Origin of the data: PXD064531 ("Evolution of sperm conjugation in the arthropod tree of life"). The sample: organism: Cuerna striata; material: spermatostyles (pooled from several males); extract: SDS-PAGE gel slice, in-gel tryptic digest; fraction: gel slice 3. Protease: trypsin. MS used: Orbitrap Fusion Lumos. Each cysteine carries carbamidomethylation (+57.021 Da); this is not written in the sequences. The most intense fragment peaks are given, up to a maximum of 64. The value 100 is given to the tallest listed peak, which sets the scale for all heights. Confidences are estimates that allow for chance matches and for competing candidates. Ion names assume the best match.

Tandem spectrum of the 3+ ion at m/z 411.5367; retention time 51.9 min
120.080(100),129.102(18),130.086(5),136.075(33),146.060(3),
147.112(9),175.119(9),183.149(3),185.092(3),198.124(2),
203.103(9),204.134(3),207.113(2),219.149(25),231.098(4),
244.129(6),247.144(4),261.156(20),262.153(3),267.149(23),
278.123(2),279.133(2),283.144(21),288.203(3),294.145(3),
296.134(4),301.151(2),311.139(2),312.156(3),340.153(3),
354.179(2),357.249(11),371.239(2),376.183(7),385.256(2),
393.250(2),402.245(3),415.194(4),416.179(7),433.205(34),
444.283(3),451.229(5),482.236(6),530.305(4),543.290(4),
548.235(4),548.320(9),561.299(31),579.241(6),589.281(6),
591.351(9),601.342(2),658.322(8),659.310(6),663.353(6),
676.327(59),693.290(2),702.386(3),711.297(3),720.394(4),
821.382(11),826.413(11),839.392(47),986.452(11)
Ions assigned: y1 at 147.11, y2 at 204.13, y3 at 261.16, y4 at 376.18, y5 at 433.21, y6 at 561.30, y7 at 676.33, y8 at 839.39, y9 at 986.45, b2 at 247.14, y1-18 at 129.10, y1-17 at 130.09, y3-17 at 244.13, y5-18 at 415.19, y5-17 at 416.18, y6-18 at 543.29, y7-18 at 658.32, y8-18 at 821.38, a2 at 219.15, internal FY-28 at 283.14, internal DKG at 301.15, internal FY at 311.14, Imm-F at 120.08, Imm-Y at 136.08
Suggested sequence: VFFYDKGDGGK, probability 0.99
Formula: C58H81N13O17
Theoretical neutral mass: 1231.5873 Da
Error: +0.8 ppm
Share of listed intensity explained: 71%
Backbone bonds with an ion: 9 of 10
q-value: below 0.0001
From protein: Cytosol aminopeptidase domain-containing protein (g.27273, A0A1B6GLC1)
Order not fixed by the main ion series: V1-F2